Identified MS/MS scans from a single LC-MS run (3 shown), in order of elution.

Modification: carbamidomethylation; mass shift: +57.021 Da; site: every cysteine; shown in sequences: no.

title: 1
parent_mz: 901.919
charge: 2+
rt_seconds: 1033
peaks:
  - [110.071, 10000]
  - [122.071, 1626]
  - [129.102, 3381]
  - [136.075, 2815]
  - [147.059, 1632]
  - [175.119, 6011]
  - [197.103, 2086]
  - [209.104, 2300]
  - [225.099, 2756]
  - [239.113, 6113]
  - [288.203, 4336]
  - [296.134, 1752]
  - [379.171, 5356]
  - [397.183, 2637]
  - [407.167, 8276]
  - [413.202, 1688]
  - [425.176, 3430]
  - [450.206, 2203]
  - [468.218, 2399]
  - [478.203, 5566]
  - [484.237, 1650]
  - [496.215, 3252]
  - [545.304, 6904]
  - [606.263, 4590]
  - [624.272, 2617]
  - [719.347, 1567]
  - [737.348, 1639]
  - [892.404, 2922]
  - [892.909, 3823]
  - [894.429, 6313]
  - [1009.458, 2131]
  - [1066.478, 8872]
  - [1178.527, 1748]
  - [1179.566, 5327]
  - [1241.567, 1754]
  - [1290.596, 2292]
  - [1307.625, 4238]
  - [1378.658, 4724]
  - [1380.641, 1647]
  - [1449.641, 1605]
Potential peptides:
* Q[Deamidated]ASHAQLGDAYDQEIR [confident]
Observed mass: 1801.823 Da
Order not shown by the fragments: Q1-H4, A10-D12, Q13-E14
Matched peaks:
110.071: immonium H
136.075: immonium Y
175.119: y1
197.103: SH-CO internal
209.104: HA internal
225.099: SH internal
288.203: y2
296.134: ASH internal
397.183: a4
407.167: b4-H2O
425.176: b4
468.218: a5
478.203: b5-H2O
496.215: b5
545.304: y4
606.263: b6-H2O
624.272: b6
719.347: b7-H2O
892.909: parent-H2O^2
894.429: y7
1009.458: y8
1066.478: y9
1179.566: y10
1290.596: y11-NH3
1307.625: y11
1378.658: y12

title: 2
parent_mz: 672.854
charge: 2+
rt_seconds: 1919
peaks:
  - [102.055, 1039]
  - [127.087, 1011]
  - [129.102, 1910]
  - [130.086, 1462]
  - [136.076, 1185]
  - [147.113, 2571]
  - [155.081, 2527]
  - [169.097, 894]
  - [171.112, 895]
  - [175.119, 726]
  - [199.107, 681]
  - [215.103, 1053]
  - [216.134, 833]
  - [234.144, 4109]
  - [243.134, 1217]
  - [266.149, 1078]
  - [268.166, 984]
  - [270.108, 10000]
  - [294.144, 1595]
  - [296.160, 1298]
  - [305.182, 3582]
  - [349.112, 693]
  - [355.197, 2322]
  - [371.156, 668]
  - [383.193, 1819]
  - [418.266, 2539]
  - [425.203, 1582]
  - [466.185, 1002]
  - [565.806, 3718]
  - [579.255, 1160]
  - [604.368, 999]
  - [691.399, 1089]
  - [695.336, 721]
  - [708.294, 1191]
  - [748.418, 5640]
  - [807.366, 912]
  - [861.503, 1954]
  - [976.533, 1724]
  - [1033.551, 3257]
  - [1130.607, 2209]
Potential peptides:
* [Carbamyl]-ATPGNLGSSVLASK [probable]
Observed mass: 1343.693 Da
Order not shown by the fragments: A1-N5, S9-V10
Matched peaks:
129.102: y1-H2O
130.086: y1-NH3
147.113: y1
216.134: y2-H2O
234.144: y2
305.182: y3
418.266: y4
604.368: y6
691.399: y7
748.418: y8
861.503: y9

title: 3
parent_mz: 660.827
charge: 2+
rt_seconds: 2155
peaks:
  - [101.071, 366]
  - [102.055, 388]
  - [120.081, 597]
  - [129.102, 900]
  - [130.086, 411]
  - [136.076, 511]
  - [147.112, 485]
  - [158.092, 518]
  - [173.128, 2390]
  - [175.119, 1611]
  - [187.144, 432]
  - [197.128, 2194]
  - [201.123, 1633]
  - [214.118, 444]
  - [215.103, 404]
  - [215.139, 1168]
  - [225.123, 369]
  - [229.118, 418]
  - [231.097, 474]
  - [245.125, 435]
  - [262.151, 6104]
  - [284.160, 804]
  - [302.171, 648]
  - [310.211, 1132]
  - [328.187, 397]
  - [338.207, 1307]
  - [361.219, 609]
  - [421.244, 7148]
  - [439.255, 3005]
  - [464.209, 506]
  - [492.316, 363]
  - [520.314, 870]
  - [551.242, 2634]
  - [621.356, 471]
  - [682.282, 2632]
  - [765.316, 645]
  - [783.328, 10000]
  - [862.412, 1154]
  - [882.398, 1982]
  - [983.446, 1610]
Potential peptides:
* [Gln->pyro-Glu]-QLITVTMSSDSR [confident]
Observed mass: 1319.639 Da
Order not shown by the fragments: Q1-L2, S9-D10
Matched peaks:
101.071: immonium Q
158.092: y1-NH3
173.128: TV-CO internal
175.119: y1
187.144: IT-CO internal
197.128: a2
201.123: TV internal
215.139: IT internal
225.123: b2
245.125: y2-NH3
262.151: y2
284.160: TVT-H2O internal
302.171: TVT internal
310.211: a3
338.207: b3
421.244: b4-H2O
439.255: b4
464.209: y4
520.314: b5-H2O
551.242: y5
621.356: b6-H2O
682.282: y6
765.316: y7-H2O
783.328: y7
882.398: y8
983.446: y9

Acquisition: Organism of origin: Homo sapiens. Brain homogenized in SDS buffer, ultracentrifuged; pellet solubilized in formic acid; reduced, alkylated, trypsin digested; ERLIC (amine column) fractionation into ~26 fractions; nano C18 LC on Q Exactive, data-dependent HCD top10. Sample details: run type: fraction series; material: post-mortem brain tissue; clinical group: dementia; fraction: ERLIC fraction 11. The digesting enzyme was trypsin. MS/MS fragmentation: HCD.